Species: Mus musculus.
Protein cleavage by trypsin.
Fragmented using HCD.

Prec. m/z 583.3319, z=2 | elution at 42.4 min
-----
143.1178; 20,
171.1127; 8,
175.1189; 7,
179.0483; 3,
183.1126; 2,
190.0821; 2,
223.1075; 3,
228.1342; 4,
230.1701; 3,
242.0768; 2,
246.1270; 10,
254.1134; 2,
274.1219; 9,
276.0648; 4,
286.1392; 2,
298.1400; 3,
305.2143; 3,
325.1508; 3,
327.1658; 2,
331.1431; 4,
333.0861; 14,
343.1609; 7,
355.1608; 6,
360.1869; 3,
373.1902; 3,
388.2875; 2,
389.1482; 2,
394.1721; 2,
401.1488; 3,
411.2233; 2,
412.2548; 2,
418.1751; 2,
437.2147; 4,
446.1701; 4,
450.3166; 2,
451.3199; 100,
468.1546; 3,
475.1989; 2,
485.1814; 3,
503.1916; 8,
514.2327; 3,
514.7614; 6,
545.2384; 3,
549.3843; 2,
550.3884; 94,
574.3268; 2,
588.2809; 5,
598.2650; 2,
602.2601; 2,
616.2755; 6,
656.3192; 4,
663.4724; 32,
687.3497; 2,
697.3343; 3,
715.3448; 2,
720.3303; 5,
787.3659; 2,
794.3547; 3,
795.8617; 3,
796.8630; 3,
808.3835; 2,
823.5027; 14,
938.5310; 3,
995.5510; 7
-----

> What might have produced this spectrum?
GLGDC(+57.02)LVK(+304.21) (prob. 0.99)

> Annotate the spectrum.
a2 = 143.1178 | b2 = 171.1127 | b3 = 228.1342 | int. C(+57.02)L-CO = 246.1270 | int. C(+57.02)L = 274.1219 | int. DC(+57.02) = 276.0648 | int. LGD = 286.1392 | tag ion = 305.2143 | b4-H2O = 325.1508 | int. GDC(+57.02) = 333.0861 | b4 = 343.1609 | int. C(+57.02)LV = 373.1902 | int. DC(+57.02)L = 389.1482 | y4²⁺ = 412.2548 | int. LGDC(+57.02) = 446.1701 | y1 = 451.3199 | a5 = 475.1989 | b5-H2O = 485.1814 | b5 = 503.1916 | y2 = 550.3884 | p-H2O²⁺ = 574.3268 | a6 = 588.2809 | b6-H2O = 598.2650 | b6 = 616.2755 | y3 = 663.4724 | a7 = 687.3497 | b7-H2O = 697.3343 | b7 = 715.3448 | y4 = 823.5027 | y5 = 938.5310 | y6 = 995.5510

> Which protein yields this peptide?
ADP/ATP translocase 2 (Slc25a5, P51881), residues 156 to 163.

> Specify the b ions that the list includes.
b2, b3, b4, b5, b6 and b7.

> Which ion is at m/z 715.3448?
That peak, m/z 715.3448, is b7: the first 7 residues (GLGDCLV), charge 1+.

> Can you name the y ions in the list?
y1, y2, y3, y4, y5 and y6.